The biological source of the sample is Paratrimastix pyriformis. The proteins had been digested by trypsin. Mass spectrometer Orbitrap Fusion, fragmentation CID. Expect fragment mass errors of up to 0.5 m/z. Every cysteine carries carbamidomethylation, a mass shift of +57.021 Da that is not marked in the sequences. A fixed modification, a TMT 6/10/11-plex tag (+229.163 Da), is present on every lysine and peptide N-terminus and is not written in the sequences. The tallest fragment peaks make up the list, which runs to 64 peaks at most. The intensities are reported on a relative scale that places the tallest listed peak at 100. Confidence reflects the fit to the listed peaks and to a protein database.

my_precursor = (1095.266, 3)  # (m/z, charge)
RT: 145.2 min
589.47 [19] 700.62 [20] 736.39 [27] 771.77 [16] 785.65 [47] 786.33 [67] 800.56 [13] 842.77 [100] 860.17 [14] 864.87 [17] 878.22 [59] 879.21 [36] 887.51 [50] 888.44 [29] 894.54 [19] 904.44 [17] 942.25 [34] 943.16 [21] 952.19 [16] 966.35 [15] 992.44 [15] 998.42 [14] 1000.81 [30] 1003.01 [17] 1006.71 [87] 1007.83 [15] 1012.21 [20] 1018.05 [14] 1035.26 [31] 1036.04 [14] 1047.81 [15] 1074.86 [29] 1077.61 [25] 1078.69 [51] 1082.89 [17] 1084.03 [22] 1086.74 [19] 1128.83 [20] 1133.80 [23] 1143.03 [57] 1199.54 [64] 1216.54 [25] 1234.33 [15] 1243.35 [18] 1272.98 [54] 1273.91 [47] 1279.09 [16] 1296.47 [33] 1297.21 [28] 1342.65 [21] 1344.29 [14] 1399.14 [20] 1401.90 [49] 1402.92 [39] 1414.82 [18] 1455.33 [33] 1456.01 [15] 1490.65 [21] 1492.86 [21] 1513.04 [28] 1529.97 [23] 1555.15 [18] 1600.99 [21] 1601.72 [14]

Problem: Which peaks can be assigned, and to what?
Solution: 800.56 = y7; 887.51 = y8 +S; 1000.81 = y9 +L; 1128.83 = y10 +Q; 1272.98 = y12 +GS; 1401.90 = y13 +E; 1529.97 = y14 +Q; 1600.99 = y15 +A; 786.33 = b13++; 842.77 = b14++ +L; 878.22 = b15++ +A; 1006.71 = b17++ +QE; 1035.26 = b18++ +G; 1078.69 = b19++ +S; 1143.03 = b20++ +Q; 1199.54 = b21++ +L; 1342.65 = b24++ +SAQ; 1399.14 = b25++ +I; 1455.33 = b26++ +L; 1133.80 = b20-H2O++; 589.47 = a4; 942.25 = b16++ or y27+++; 888.44 = y8 isotope; 1273.91 = y12 isotope; 1402.92 = y13 isotope

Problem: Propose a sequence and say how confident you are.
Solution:
  ACGVSRPVIACAVLAQEGSQLSAQILSLR (confidence 0.99)

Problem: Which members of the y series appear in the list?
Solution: y7, y8, y9, y10, y12, y13, y14 and y15.

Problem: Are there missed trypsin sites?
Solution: It has none.

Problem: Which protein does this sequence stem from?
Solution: 13 kDa ribonucleoprotein-associated protein (PAPYR_1840, A0ABQ8USA7), residues 90 to 118.